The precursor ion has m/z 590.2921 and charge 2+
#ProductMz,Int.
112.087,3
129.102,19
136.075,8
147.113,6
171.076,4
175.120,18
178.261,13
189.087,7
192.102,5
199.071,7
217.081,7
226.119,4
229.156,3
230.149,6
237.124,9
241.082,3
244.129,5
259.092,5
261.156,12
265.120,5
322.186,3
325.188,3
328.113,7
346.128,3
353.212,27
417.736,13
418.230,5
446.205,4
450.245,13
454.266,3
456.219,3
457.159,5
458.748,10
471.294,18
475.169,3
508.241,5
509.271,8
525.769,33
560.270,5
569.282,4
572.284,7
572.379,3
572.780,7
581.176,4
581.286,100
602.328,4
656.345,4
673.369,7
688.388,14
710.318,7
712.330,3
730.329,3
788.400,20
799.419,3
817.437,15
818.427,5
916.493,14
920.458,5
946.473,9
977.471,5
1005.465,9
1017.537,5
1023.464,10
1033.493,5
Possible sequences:
1. ESEEVRQFR (confidence 99%)
PTMs: none
Molecular formula: C49H78N16O18
Calculated monoisotopic mass: 1178.5680 Da
Matched intensity: 54%
Order taken from the database: V5-R6
Ions assigned: imm. R-NH3 112.087; y1 175.120; a2 189.087; b2-H2O 199.071; b2 217.081; internal EE-H2O 241.082; internal EE 259.092; y2 322.186; b3-H2O 328.113; b3 346.128; y5^2 353.212; y6^2 417.736; y3 450.245; b4-H2O 457.159; b4 475.169; y8^2 525.769; precursor-H2O^2 581.286; y5-NH3 688.388; b6-H2O 712.330; b6 730.329; y6-NH3 817.437; y7-NH3 946.473; a8 977.471; b8 1005.465; y8-NH3 1033.493
Another precursor seems to contribute: YTKDAMPINK [z=2] - y1 147.113; y2 261.156; b2 265.120; y4 471.294; b4 508.241; y6 673.369; b6 710.318; y7 788.400; y8 916.493; b8 920.458; y9 1017.537

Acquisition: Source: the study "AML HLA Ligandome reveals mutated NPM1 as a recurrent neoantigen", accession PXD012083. Material from Homo sapiens was analysed. Experimental condition: clinical group: acute myeloid leukemia; extract: HLA-bound peptides (immunoprecipitation). Protease digestion: not performed. Acquired with HCD fragmentation.